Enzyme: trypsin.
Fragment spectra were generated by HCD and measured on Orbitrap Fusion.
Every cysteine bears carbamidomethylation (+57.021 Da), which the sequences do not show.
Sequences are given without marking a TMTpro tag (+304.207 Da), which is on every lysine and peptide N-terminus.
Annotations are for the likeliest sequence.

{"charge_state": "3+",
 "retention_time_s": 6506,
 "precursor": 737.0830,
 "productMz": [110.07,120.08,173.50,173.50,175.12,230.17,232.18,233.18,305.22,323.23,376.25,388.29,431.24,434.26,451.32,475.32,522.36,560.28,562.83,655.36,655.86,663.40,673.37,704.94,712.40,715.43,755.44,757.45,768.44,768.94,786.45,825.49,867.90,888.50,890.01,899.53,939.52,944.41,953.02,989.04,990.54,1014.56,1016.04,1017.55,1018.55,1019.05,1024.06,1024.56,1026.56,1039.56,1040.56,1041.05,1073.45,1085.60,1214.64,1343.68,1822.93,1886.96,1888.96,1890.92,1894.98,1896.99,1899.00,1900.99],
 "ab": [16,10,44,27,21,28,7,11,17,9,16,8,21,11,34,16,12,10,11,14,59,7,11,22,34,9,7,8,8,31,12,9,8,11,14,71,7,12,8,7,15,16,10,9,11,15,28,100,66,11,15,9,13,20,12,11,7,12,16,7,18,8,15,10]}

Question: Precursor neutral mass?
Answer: 2208.227 Da, i.e. (m/z − 1.00728) × 3.

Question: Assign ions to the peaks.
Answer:
| m/z | ion |
|---|---|
| 175.12 | y1 |
| 305.22 | whole tag |
| 431.24 | y3 |
| 434.26 | b1 |
| 560.28 | y4 |
| 562.83 | b4^2 |
| 655.86 | b6^2 |
| 673.37 | y5 |
| 712.40 | b7^2 |
| 768.44 | y6-H2O |
| 768.94 | b8^2 |
| 786.45 | y6 |
| 825.49 | b9^2 |
| 888.50 | y12^2 |
| 890.01 | b10^2 |
| 899.53 | y7 |
| 1014.56 | y8 |
| 1085.60 | y9 |
| 1214.64 | y10 |
| 1343.68 | y11 |

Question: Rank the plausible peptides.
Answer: EKEEADLLLEQQR [confident]

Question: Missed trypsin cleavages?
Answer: Yes; the enzyme missed 1, after K2.

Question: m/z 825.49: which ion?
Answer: The identity of the m/z 825.49 peak is b9^2: the first 9 residues (EKEEADLLL), charge 2+.